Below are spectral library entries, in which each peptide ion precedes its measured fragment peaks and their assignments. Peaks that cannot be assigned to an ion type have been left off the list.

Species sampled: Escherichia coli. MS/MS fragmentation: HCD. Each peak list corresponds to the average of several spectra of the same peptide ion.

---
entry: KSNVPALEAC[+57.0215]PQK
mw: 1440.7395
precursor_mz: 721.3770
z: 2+
data:
- mz: 101.108
  intensity: 3
  label: "a(1)"
- mz: 129.102
  intensity: 41
  label: "y(1)-H2O"
- mz: 130.086
  intensity: 5
  label: "y(1)-NH3"
- mz: 133.043
  intensity: 4
  label: "imm. C(cam)"
- mz: 147.113
  intensity: 12
  label: "y(1)"
- mz: 169.097
  intensity: 7
  label: "internal-PA"
- mz: 198.124
  intensity: 4
  label: "b(2)-H2O"
- mz: 202.082
  intensity: 28
  label: "internal-SN"
- mz: 216.134
  intensity: 3
  label: "b(2)"
- mz: 226.119
  intensity: 12
  label: "internal-PQ"
- mz: 257.162
  intensity: 3
  label: "y(2)-H2O"
- mz: 301.150
  intensity: 12
  label: "internal-SNV"
- mz: 313.151
  intensity: 7
  label: "b(3)-NH3"
- mz: 330.178
  intensity: 4
  label: "b(3)"
- mz: 354.212
  intensity: 3
  label: "y(3)-H2O"
- mz: 372.223
  intensity: 30
  label: "y(3)"
- mz: 401.250
  intensity: 24
  label: "a(4)"
- mz: 411.232
  intensity: 9
  label: "b(4)-H2O"
- mz: 412.220
  intensity: 14
  label: "b(4)-NH3"
- mz: 414.208
  intensity: 8
  label: "y(7)-H2O^2"
- mz: 429.246
  intensity: 25
  label: "b(4)"
- mz: 532.253
  intensity: 7
  label: "y(4)"
- mz: 603.291
  intensity: 12
  label: "y(5)"
- mz: 710.415
  intensity: 4
  label: "b(7)"
- mz: 712.370
  intensity: 27
  label: "precursor-H2O^2"
- mz: 712.866
  intensity: 33
  label: "precursor-NH3^2"
- mz: 732.331
  intensity: 5
  label: "y(6)"
- mz: 845.414
  intensity: 6
  label: "y(7)"
- mz: 916.453
  intensity: 7
  label: "y(8)"
- mz: 1013.507
  intensity: 100
  label: "y(9)"
- mz: 1070.524
  intensity: 11
  label: "b(10)"
- mz: 1112.574
  intensity: 5
  label: "y(10)"
- mz: 1226.621
  intensity: 7
  label: "y(11)"
- mz: 1313.646
  intensity: 11
  label: "y(12)"
Confidence: 0.99

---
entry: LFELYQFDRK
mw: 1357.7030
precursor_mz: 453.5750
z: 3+
data:
- mz: 101.072
  intensity: 11
  label: "imm. Q"
- mz: 102.056
  intensity: 5
  label: "imm. E"
- mz: 120.082
  intensity: 100
  label: "imm. F"
- mz: 129.103
  intensity: 18
  label: "y(1)-H2O"
- mz: 136.077
  intensity: 44
  label: "imm. Y"
- mz: 147.114
  intensity: 6
  label: "y(1)"
- mz: 233.167
  intensity: 30
  label: "a(2)"
- mz: 261.162
  intensity: 7
  label: "b(2)"
- mz: 303.216
  intensity: 13
  label: "y(2)"
- mz: 390.207
  intensity: 9
  label: "b(3)"
- mz: 418.245
  intensity: 6
  label: "y(3)"
- mz: 428.723
  intensity: 9
  label: "y(6)^2"
- mz: 485.262
  intensity: 7
  label: "y(7)^2"
- mz: 540.782
  intensity: 8
  label: "y(8)-H2O^2"
- mz: 549.790
  intensity: 6
  label: "y(8)^2"
- mz: 565.316
  intensity: 22
  label: "y(4)"
- mz: 623.326
  intensity: 10
  label: "y(9)^2"
- mz: 676.353
  intensity: 7
  label: "y(5)-NH3"
- mz: 693.373
  intensity: 22
  label: "y(5)"
- mz: 856.437
  intensity: 24
  label: "y(6)"
- mz: 969.522
  intensity: 11
  label: "y(7)"
Confidence: 0.99

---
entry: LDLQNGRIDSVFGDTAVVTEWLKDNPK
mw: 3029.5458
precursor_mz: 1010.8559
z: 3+
data:
- mz: 244.167
  intensity: 28
  label: "y(2)"
- mz: 358.213
  intensity: 16
  label: "y(3)"
- mz: 473.239
  intensity: 17
  label: "y(4)"
- mz: 565.801
  intensity: 20
  label: "y(9)^2"
- mz: 583.328
  intensity: 16
  label: "y(5)-H2O"
- mz: 601.336
  intensity: 28
  label: "y(5)"
- mz: 615.333
  intensity: 21
  label: "y(10)^2"
- mz: 664.871
  intensity: 15
  label: "y(11)^2"
- mz: 714.419
  intensity: 25
  label: "y(6)"
- mz: 765.884
  intensity: 16
  label: "b(14)^2"
- mz: 807.406
  intensity: 31
  label: "b(15)-H2O^2"
- mz: 816.413
  intensity: 27
  label: "b(15)^2"
- mz: 842.925
  intensity: 23
  label: "b(16)-H2O^2"
- mz: 851.928
  intensity: 17
  label: "b(16)^2"
- mz: 852.439
  intensity: 20
  label: "b(16)^2 iso1"
- mz: 900.501
  intensity: 43
  label: "y(7)"
- mz: 901.490
  intensity: 22
  label: "y(7) iso1"
- mz: 934.827
  intensity: 17
  label: "y(25)^3"
- mz: 992.514
  intensity: 12
  label: "b(19)-H2O^2"
- mz: 1025.546
  intensity: 26
  label: "b(9)"
- mz: 1029.543
  intensity: 32
  label: "y(8)"
- mz: 1112.576
  intensity: 20
  label: "b(10)"
- mz: 1130.593
  intensity: 100
  label: "y(9)"
- mz: 1211.647
  intensity: 64
  label: "b(11)"
- mz: 1229.662
  intensity: 98
  label: "y(10)"
- mz: 1328.728
  intensity: 49
  label: "y(11)"
- mz: 1358.710
  intensity: 28
  label: "b(12)"
- mz: 1394.215
  intensity: 15
  label: "b(25)^2"
- mz: 1399.769
  intensity: 22
  label: "y(12)"
- mz: 1530.764
  intensity: 22
  label: "b(14)"
- mz: 1672.863
  intensity: 13
  label: "y(15)"
- mz: 1702.850
  intensity: 19
  label: "b(16)"
- mz: 1801.923
  intensity: 15
  label: "b(17)"
Confidence: 0.99